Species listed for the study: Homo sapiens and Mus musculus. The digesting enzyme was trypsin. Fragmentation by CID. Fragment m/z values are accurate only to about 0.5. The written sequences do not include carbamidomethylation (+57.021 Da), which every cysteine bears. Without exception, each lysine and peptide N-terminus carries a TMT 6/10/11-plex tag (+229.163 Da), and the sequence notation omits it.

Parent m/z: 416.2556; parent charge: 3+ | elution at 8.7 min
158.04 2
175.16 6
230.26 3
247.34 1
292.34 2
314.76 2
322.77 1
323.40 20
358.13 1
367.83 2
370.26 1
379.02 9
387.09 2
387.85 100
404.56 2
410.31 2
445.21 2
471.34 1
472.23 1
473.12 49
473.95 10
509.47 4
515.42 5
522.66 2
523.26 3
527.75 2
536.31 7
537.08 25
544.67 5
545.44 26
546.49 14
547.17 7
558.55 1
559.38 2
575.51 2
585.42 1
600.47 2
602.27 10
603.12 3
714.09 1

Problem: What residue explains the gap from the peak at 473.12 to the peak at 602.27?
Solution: Observed 129.15, residue mass 129.04, matched to glutamate (E).

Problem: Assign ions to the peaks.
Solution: y1 +R (175.16); y3^2 +LK (323.40); y4^2 +E (387.85); b3 +AGD (473.12); b4 +E (602.27); b6^2 +LK (537.08); y1-NH3 (158.04); y2-NH3 (515.42); y4-H2O^2 (379.02); b4 13C (603.12)

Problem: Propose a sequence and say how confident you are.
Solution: AGDELKR, 99%

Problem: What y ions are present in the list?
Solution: y1, y3 and y4.

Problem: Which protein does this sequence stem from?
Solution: Erythroid differentiation-related factor 1 (EDRF1, Q3B7T1, Homo sapiens), residues 920 to 926.

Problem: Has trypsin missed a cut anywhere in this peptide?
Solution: 1 missed: after K6.

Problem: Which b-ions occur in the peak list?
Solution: b3, b4 and b6.